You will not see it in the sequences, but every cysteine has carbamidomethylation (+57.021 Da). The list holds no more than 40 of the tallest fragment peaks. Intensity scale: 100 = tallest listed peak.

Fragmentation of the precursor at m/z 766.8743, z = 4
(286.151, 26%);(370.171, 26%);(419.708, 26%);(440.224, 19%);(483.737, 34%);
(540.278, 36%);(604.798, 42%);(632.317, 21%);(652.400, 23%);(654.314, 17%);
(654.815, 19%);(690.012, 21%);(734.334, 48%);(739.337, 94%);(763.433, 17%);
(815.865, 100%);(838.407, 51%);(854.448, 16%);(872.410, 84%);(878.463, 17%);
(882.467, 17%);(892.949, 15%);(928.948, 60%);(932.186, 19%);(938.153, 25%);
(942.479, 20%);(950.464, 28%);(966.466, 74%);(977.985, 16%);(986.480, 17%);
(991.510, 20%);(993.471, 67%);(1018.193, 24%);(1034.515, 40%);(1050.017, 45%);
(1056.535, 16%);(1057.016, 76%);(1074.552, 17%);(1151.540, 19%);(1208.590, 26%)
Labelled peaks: 286.15 b(2), 370.17 b(7) 2+, 419.71 b(8) 2+, 440.22 b(4), 483.74 b(9) 2+, 540.28 b(10) 2+, 604.80 b(11) 2+, 654.31 y(11) 2+, 654.82 y(11) 2+ isotope, 734.33 y(12) 2+, 739.34 b(7), 815.87 y(13) 2+, 838.41 b(8), 854.45 y(7), 872.41 y(14) 2+, 928.95 y(15) 2+, 966.47 b(9), 991.51 y(8), 993.47 y(16) 2+, 1050.02 y(17) 2+, 1151.54 y(9), 1208.59 b(11)
Potential peptides:
* REPGPSDVQIEILYCGVCHSDLHQVR (0.99)
Modifications: only the fixed ones
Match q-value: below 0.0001
Source protein: Alcohol dehydrogenase (Q8KRC3)
Protein positions: 24-49

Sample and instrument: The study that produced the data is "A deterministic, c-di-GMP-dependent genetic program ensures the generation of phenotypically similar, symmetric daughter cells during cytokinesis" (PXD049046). Sample species: Myxococcus xanthus. Cells with biotin 100 µM and cephalexin 35 µg/ml for 4 h; RIPA lysis, streptavidin bead enrichment, on-bead trypsin digest, C18 desalting; nanoLC C18 40 min gradient, Orbitrap Exploris 480, data-dependent acquisition. Recorded for this sample: material: cells; treatment: biotin 100 µM and cephalexin 35 µg/ml; time: 4 h; medium: 1% CTT liquid medium; extract: streptavidin enrichment of biotinylated proteins, on-bead tryptic digest. Digestion enzyme: trypsin. Instrument used: Orbitrap Exploris 480. Fragmentation used: HCD.